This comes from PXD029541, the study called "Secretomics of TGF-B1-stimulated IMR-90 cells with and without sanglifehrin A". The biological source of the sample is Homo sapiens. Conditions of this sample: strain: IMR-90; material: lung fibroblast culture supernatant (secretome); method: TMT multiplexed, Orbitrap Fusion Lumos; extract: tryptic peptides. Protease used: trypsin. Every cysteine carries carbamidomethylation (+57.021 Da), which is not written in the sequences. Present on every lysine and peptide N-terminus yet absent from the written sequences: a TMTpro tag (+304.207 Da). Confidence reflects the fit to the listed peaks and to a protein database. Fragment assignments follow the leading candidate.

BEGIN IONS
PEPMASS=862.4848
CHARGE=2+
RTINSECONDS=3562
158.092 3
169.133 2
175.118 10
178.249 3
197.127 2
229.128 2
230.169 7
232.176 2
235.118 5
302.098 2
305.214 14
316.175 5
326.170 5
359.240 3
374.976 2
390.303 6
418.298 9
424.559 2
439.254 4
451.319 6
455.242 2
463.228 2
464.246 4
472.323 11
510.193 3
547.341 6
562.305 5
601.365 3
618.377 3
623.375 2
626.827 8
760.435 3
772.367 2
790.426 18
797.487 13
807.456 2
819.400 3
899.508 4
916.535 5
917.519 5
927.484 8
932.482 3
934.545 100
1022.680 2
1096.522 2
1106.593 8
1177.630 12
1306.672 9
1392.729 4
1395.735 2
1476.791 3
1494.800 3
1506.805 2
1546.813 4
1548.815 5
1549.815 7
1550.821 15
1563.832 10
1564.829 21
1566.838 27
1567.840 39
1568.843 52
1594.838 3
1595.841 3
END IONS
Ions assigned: 158.092 y(1)-NH3, 169.133 internal PV-CO, 175.118 y(1), 197.127 internal PV, 229.128 y(2)-NH3, 235.118 internal HP, 305.214 cleaved tag, 326.170 internal PVE, 359.240 y(3), 390.303 a(1), 418.298 b(1), 439.254 internal PVEL, 455.242 b(6)-H2O++, 463.228 internal HPVE, 464.246 b(6)++, 472.323 y(4), 547.341 b(2), 562.305 b(8)++, 601.365 y(5), 618.377 b(3), 623.375 internal PVELLA, 626.827 b(9)++, 790.426 b(5), 797.487 y(7), 916.535 y(8)-H2O, 917.519 y(8)-NH3, 927.484 b(6), 934.545 y(8), 1106.593 y(10), 1177.630 y(11), 1306.672 y(12)
Putative peptide: LEAGDHPVELLAR
Estimated probability: 99%
Alternatives: n/a
Theoretical neutral mass: 1722.9589 Da; Precursor mass error: -2.2 ppm; Explained intensity: 54%; Bond coverage: 9 of 12; Protein: SPARC (SPARC, P09486); Location: 206-218; Measured neutral mass: 1722.955 Da; Order taken from the database: G4-D5, P7-V8, L11-A12